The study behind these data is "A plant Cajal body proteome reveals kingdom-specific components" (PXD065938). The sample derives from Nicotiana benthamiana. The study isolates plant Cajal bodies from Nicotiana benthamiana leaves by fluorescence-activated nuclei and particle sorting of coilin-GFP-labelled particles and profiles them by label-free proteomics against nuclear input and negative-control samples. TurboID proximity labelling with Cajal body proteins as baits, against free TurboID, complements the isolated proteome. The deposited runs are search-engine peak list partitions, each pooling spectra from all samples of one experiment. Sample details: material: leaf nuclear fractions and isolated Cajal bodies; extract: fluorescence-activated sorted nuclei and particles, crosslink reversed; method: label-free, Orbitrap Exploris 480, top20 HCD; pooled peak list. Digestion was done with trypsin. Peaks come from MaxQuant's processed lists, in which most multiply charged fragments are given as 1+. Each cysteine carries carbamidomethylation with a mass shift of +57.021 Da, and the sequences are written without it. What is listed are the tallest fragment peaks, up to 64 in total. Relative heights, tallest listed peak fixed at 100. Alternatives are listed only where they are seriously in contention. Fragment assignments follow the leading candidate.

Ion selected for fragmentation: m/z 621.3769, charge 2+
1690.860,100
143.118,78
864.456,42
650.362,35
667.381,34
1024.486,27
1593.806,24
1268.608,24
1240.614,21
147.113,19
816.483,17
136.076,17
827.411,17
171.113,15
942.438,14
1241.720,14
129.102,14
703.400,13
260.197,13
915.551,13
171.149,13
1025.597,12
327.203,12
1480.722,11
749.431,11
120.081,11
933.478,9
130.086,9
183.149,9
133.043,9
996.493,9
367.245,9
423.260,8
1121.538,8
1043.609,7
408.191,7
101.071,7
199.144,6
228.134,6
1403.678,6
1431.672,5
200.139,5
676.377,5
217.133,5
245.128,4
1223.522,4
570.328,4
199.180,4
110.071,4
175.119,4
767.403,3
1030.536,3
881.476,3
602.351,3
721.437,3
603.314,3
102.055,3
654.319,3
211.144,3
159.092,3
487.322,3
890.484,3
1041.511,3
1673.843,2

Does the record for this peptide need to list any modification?
Modifications to report: none.

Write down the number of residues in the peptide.
A total of 11 residues.

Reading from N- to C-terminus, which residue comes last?
Lysine (K)

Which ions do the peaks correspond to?
ion	m/z
y1 +K	147.113
y2 +L	260.197
y4 +LN	487.322
y5 +D	602.351
y6 +T	703.400
y7 +L	816.483
y8 +V	915.551
y9 +Q	1043.609
b2 +VV	199.144
b3 +Q	327.203
y1-H2O	129.102
y1-NH3	130.086
y9-H2O	1025.597
a2	171.149
imm. Q	101.071

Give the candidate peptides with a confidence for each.
VVQVLTDLNLK (prob. 99%)

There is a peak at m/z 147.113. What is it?
mz=147.113; ion=y1; description=the last residue (K), charge 1+

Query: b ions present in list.
b2 and b3.

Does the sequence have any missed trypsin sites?
None present.

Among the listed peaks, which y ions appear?
y1, y2, y4, y5, y6, y7, y8 and y9.